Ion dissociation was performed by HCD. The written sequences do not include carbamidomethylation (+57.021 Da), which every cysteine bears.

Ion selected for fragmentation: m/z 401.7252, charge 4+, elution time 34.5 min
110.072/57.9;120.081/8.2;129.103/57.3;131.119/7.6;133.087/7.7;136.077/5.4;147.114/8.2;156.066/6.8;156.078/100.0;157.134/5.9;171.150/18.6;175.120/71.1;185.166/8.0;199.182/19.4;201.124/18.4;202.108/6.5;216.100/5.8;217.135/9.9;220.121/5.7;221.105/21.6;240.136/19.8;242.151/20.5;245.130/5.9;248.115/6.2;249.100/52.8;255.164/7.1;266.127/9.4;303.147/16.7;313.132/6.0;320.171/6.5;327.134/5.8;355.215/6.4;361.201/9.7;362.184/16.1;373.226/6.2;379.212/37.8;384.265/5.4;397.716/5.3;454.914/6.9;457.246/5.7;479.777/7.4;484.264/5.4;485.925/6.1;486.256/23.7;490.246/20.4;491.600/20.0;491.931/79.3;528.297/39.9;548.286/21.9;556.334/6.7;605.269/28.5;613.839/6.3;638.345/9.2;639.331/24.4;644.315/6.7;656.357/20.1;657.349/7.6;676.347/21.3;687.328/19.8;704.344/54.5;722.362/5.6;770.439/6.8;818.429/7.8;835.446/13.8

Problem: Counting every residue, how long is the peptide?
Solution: 14 residues long.

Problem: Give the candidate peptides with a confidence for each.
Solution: LQHLQGSALQKPFH
Reliability: confident, 99%
Competing matches: -

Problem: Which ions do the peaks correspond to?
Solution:
y1	156.078
imm. H	110.072
y4	528.297
b3	379.212
y5-NH3	639.331
y10-NH3^2+	548.286
b2	242.151
y5	656.357
y2	303.147
b3-NH3	362.184
b8	835.446
b3-H2O	361.201
imm. F	120.081
y12^3+	454.914
y5-NH3^2+	320.171
internal KPF	373.226
internal GSA	216.100